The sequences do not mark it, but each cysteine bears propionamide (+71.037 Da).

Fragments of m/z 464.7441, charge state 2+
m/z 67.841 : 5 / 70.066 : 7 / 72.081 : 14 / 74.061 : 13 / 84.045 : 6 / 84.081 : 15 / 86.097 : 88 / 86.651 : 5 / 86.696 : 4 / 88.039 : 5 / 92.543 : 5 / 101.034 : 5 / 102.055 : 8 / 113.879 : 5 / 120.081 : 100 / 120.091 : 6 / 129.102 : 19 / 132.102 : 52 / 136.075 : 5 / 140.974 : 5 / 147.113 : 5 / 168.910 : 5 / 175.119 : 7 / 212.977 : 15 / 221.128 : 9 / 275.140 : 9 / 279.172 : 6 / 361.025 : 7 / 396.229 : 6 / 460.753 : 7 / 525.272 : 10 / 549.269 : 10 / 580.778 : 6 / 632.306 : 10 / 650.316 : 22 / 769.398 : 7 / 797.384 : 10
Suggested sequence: KGTVM[Dioxidation]TFL (prob. 35%)
Peak labels: 132.102 [y1], 279.172 [y2], 549.269 [b5], 275.140 [b5 2+], 650.316 [b6], 797.384 [b7], 632.306 [b6-H2O], 72.081 [imm V], 74.061 [imm T], 84.081 [imm K-NH3], 86.097 [imm L/I], 120.081 [imm F]

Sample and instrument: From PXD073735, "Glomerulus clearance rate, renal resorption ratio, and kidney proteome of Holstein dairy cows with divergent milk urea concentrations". The sample comes from Bos taurus. The sample: strain: German Holstein; material: kidney cortex and medulla; medium: total mixed ration, 15% crude protein. For digestion, trypsin was used. Instrument = Q Exactive HF.